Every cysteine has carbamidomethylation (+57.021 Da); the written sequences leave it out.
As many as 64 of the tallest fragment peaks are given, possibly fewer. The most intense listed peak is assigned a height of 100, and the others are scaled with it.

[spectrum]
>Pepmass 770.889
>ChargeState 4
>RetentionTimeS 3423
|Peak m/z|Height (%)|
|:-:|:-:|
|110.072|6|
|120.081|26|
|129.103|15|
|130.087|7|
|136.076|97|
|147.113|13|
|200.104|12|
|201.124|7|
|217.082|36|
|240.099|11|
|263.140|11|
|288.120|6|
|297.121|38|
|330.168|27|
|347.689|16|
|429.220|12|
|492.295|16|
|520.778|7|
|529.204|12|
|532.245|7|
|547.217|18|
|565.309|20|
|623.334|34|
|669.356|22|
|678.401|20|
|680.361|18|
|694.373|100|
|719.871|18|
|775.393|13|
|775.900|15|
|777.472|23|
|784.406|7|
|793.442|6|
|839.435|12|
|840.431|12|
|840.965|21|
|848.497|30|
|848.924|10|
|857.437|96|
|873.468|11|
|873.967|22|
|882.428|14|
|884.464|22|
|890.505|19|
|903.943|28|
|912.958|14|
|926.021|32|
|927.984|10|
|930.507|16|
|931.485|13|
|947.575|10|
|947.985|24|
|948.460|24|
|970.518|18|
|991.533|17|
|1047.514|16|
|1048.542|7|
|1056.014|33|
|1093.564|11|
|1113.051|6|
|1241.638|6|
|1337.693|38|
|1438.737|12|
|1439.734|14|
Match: HGIALMAYISEAQEQTPFYHLFSEAVK (prob. 99%)
PTMs: none
Molecular formula: C142H210N34O41S
Share of listed intensity explained: 65%
Neutral mass: 3079.527 Da
Stretches of unproven order: H1-L5, S10-E11, A12-Q15, P17-F18, F22-V26
Annotated peaks: 147.113 is y1 +K, 680.361 is y6, 793.442 is y7 +L, 930.507 is y8 +H, 1093.564 is y9 +Y, 1337.693 is y11 +PF, 669.356 is y11 2+, 1438.737 is y12 +T, 719.871 is y12 2+, 947.985 is y16 2+, 1056.014 is y18 2+ +SE, 492.295 is b5, 623.334 is b6 +M, 694.373 is b7 +A, 347.689 is b7 2+, 857.437 is b8 +Y, 429.220 is b8 2+, 970.518 is b9 +I, 129.103 is y1-H2O, 130.087 is y1-NH3, 775.393 is y13-NH3 2+, 903.943 is y15-NH3 2+, 1047.514 is y18-NH3 2+, 839.435 is b8-H2O, 200.104 is internal AQ, 201.124 is internal IS, 217.082 is internal SE, 288.120 is internal SEA, 330.168 is internal ISE, 110.072 is immonium H, 120.081 is immonium F, 136.076 is immonium Y, 775.900 is y13-NH3 2+ iso1, 840.431 is b8-H2O iso1, 1439.734 is y12 iso1

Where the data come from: Taxon: Homo sapiens. Spectra were acquired by HCD fragmentation.